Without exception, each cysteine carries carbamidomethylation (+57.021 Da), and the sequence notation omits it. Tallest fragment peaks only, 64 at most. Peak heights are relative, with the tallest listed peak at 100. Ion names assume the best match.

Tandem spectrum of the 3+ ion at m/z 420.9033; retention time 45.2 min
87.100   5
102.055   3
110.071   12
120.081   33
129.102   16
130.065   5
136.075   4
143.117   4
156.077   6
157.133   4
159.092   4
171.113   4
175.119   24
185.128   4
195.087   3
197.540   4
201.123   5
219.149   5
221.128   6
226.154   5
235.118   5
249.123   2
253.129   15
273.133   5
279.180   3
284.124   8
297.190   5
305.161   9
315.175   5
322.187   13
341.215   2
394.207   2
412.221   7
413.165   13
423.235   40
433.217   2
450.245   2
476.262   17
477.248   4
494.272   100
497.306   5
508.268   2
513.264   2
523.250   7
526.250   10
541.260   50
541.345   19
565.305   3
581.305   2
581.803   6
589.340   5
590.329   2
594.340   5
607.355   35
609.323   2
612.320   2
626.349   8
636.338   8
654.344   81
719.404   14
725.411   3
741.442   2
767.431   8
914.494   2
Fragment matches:
- y1 +R, 175.119
- y2 +F, 322.187
- y3 +T, 423.235
- y4 +A, 494.272
- y5 +L, 607.355
- b2 +KP, 226.154
- b3 +A, 297.190
- b4 +D, 412.221
- b5 +E, 541.260
- b6 +L, 654.344
- b7 +L, 767.431
- y2-NH3, 305.161
- y4-H2O, 476.262
- y4-NH3, 477.248
- y5-H2O, 589.340
- y5-NH3, 590.329
- b3-H2O, 279.180
- b4-H2O, 394.207
- b5-H2O, 523.250
- b6-H2O, 636.338
- a5, 513.264
- a6, 626.349
- internal LA-CO, 157.133
- internal LA, 185.128
- internal TF-CO, 221.128
- internal TF, 249.123
- internal PAD, 284.124
- internal PADE, 413.165
- internal PADEL, 526.250
- imm E, 102.055
- imm F, 120.081
Plausible peptides:
1. KPADELLATFR 0.99
Modified residues: none; Chemical formula: C57H93N15O17; Calculated monoisotopic mass: 1259.6874 Da; Explained intensity: 74%; Cleavages seen: 9 of 10; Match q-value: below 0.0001; Source protein: Grh/CP2 DB domain-containing protein (SMACR_06421, A0A8S8ZEQ4); Species: Sordaria macrospora; Neutral mass: 1259.688 Da; Residues whose order the peaks leave open: K1-P2

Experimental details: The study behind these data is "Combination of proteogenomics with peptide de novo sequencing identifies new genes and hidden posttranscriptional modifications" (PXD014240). In terms of species, the sample is from Sordaria macrospora. Experimental condition: strain: R19027 (wild type); genotype: wild type; genome: PRJNA391581; material: mycelium; time: 7 days; medium: BMM liquid medium; method: trypsin digestion, pH 8. Enzyme used for proteolysis: trypsin.